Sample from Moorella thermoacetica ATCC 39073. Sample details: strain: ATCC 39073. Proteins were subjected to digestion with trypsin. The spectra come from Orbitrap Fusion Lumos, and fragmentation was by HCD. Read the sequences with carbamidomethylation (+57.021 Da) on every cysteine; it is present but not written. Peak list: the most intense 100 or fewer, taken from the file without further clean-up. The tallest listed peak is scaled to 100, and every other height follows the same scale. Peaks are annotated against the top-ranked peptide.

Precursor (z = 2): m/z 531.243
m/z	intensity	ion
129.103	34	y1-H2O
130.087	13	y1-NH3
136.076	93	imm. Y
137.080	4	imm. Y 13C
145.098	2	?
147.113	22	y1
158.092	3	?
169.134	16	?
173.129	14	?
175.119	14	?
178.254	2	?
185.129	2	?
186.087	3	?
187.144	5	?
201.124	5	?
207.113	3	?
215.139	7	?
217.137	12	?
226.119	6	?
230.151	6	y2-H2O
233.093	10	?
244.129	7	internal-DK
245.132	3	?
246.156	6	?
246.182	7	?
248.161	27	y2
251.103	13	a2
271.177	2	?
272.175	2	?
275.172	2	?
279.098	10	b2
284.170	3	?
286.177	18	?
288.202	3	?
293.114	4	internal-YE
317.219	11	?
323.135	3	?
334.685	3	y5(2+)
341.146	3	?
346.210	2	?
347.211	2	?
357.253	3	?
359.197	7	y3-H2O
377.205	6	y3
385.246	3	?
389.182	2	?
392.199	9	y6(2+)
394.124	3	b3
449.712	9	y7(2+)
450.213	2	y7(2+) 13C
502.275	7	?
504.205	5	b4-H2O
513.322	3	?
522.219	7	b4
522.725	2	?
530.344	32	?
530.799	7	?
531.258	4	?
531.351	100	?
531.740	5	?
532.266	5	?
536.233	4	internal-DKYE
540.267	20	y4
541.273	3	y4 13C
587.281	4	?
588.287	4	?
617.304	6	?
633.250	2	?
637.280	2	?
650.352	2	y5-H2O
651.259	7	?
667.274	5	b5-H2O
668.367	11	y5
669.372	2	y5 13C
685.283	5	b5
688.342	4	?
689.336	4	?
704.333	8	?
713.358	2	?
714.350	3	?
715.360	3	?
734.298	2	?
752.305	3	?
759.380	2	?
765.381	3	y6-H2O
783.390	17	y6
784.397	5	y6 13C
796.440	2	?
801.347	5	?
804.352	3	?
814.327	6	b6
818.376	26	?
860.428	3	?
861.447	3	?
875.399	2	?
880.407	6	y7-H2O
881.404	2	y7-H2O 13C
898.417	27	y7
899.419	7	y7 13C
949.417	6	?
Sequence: YDDKYETK [confident, 99%]
PTMs: none
Calculated mass: 1060.4713 Da
Bond coverage: 7 of 7
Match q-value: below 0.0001